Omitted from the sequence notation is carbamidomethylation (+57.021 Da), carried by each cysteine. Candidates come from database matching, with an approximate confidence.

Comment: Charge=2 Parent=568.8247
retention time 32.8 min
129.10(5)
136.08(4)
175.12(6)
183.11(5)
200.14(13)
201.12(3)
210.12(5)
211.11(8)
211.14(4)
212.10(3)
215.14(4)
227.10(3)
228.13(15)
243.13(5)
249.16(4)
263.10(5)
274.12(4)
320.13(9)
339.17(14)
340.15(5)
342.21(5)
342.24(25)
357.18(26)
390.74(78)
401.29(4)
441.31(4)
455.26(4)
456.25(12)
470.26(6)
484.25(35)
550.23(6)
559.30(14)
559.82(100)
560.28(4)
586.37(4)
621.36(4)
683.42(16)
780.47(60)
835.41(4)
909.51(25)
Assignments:
y1: 175.12
y3: 401.29
y5: 586.37
y6: 683.42
y6^2: 342.21
y7: 780.47
y7^2: 390.74
y8: 909.51
y8^2: 455.26
b2: 228.13
b3: 357.18
b2-18: 210.12
b2-17: 211.11
b3-18: 339.17
b3-17: 340.15
a2: 200.14
precursor-18^2: 559.82
int. EP: 227.10
Putative peptide: QVEPPGQLLR
Reliability: near certain, 99%
Mods: none; Calculated monoisotopic mass: 1135.6350 Da; Bonds covered: 6 of 9

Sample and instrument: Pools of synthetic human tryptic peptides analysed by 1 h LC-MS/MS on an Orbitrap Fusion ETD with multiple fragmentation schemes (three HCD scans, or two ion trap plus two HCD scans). Sample conditions: run type: standard. Fragmented using HCD. The sample consists of synthetic peptides.